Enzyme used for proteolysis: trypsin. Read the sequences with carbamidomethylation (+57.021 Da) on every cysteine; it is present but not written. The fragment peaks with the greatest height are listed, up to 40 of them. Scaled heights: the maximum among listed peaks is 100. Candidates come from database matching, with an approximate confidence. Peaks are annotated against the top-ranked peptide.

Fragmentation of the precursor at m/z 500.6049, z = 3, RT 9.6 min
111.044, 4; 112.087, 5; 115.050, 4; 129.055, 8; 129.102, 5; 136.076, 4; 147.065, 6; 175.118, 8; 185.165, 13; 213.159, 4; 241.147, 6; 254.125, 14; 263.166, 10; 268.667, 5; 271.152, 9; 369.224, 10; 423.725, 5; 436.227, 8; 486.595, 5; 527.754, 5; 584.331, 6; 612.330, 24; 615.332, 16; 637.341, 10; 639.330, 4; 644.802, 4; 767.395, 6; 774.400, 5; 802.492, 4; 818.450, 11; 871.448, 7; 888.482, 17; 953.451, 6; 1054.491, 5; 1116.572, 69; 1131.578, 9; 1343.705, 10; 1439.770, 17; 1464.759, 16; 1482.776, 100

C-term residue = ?
Arginine, i.e. R.

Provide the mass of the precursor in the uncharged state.
1498.793 Da, the result of (m/z minus 1.00728) times 3.

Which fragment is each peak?
y1 +R: 175.118
y3 +PP: 369.224
y4(2+) +R: 263.166
y7 +PHE: 888.482
y9 +PM: 1116.572
y10(2+) +L: 615.332
b2 +GG: 115.050
b3 +R: 271.152
b5(2+) +LP: 241.147
b6 +M: 612.330
b8(2+) +PH: 423.725
b10 +ER: 1131.578
y5-NH3: 637.341
y6-NH3: 774.400
y7-NH3: 871.448
y7-NH3(2+): 436.227
b3-NH3: 254.125
a6: 584.331
R-NH3 immonium: 112.087

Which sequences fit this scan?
{"GGRLPMPHERPPR": "firm"}

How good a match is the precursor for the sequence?
-0.7 ppm, based on a calculated m/z of 500.6053.